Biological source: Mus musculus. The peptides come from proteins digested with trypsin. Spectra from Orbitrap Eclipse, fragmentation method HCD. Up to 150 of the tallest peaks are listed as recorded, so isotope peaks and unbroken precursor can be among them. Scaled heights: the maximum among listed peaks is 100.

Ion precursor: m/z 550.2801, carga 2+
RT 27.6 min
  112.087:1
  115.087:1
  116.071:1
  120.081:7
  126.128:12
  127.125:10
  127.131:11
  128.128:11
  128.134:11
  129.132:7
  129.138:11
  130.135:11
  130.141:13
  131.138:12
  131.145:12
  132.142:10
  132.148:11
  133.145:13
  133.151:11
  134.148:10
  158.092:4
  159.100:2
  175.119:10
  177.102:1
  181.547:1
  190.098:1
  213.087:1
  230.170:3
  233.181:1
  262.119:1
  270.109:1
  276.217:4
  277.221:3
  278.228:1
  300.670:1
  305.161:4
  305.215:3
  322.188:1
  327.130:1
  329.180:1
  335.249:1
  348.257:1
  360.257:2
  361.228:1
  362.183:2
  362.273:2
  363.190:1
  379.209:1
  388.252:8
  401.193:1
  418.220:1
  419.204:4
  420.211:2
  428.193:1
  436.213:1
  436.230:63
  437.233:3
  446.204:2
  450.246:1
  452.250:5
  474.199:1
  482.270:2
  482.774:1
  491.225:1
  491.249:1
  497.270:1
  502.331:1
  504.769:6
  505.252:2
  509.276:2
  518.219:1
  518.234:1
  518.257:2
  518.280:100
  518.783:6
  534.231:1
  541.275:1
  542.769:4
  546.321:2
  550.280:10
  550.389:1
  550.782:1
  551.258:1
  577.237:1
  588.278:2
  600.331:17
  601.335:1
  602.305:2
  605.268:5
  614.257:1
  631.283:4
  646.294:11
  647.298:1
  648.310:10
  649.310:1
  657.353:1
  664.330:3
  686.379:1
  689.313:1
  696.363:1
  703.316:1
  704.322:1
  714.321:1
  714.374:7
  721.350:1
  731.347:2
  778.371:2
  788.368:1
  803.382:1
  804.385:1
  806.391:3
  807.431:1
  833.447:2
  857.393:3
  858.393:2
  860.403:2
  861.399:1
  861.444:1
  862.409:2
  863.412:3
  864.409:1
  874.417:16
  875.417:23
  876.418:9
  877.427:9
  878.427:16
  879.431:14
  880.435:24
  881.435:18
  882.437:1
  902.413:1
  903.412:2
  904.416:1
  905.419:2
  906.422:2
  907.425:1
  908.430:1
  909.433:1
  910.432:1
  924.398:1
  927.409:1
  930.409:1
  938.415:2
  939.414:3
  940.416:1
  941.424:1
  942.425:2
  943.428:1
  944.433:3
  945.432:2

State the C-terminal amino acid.
R (arginine).

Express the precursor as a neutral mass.
The neutral mass is 1098.546 Da, from (m/z − 1.00728) × 2.

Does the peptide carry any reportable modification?
Yes. What should be reported: a TMTpro tag on the N-terminus and oxidation on M1.

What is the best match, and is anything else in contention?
{"[TMTpro]-M[Oxidation]PDGGFR": 0.95}

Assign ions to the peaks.
175.119 y1 +R, 322.188 y2 +F, 379.209 y3 +G, 436.230 y4 +G, 648.310 y6 +PD, 452.250 b1 +[TMTpro]-M[Oxidation], 664.330 b3 +PD, 721.350 b4 +G, 778.371 b5 +G, 158.092 y1-NH3, 305.161 y2-NH3, 362.183 y3-NH3, 418.220 y4-H2O, 419.204 y4-NH3, 534.231 y5-NH3, 631.283 y6-NH3, 600.331 b3-CH4SO, 657.353 b4-CH4SO, 714.374 b5-CH4SO, 861.444 b6-CH4SO, 518.280 parent-CH4SO++, 541.275 parent-H2O++, 550.280 parent++, 262.119 GGF internal, 270.109 PDG internal, 327.130 PDGG internal, 474.199 PDGGF internal, 112.087 imm(R-NH3), 120.081 imm(F), 305.215 whole tag, 126.128 reporter, 127.125 reporter, 127.131 reporter, 128.128 reporter, 128.134 reporter, 129.132 reporter, 129.138 reporter, 130.135 reporter, 130.141 reporter, 131.138 reporter, 131.145 reporter, 132.142 reporter, 132.148 reporter, 133.145 reporter, 133.151 reporter, 134.148 reporter, 420.211 y4-NH3 M+1, 437.233 y4 M+1, 518.783 parent-CH4SO++ M+1, 550.782 parent++ M+1, 601.335 b3-CH4SO M+1, 649.310 y6 M+1

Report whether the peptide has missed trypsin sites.
No.